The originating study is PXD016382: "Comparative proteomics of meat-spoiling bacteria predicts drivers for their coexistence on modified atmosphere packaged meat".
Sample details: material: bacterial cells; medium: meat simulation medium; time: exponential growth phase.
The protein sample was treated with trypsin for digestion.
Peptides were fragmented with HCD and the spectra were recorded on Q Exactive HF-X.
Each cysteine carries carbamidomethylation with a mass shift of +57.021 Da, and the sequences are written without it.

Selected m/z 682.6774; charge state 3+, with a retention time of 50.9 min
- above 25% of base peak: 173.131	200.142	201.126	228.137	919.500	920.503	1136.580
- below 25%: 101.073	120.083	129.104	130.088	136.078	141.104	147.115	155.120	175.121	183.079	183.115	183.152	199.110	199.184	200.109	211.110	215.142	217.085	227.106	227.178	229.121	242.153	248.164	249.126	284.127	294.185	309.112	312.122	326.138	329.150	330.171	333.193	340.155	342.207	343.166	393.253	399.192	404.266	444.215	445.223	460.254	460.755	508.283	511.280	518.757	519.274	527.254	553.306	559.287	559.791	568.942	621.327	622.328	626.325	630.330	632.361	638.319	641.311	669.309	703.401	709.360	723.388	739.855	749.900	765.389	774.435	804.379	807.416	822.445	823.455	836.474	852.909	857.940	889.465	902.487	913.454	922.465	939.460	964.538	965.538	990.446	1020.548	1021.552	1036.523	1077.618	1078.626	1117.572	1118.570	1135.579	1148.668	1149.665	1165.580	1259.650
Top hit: DLLPEGFTHPSSPN[Deamidated]GTFTK (confidence 0.85)
Molecular formula: C92H136N22O31; Backbone bonds with an ion: 10 of 18; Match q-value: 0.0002; From protein: Isoleucine--tRNA ligase (ileS, A0A1D2JR27); Protein positions: 500-518; Neutral mass: 2045.010 Da
Labelled peaks:
* 120.083 = imm F
* 129.104 = y1-18
* 130.088 = y1-17
* 147.115 = y1
* 201.126 = a2
* 211.110 = b2-18
* 229.121 = b2
* 248.164 = y2
* 342.207 = b3
* 518.757 = y10^2+
* 553.306 = y5
* 568.942 = y16^3+
* 641.311 = b12^2+
* 739.855 = y14^2+
* 765.389 = y7
* 804.379 = y15^2+
* 852.909 = y16^2+
* 939.460 = y9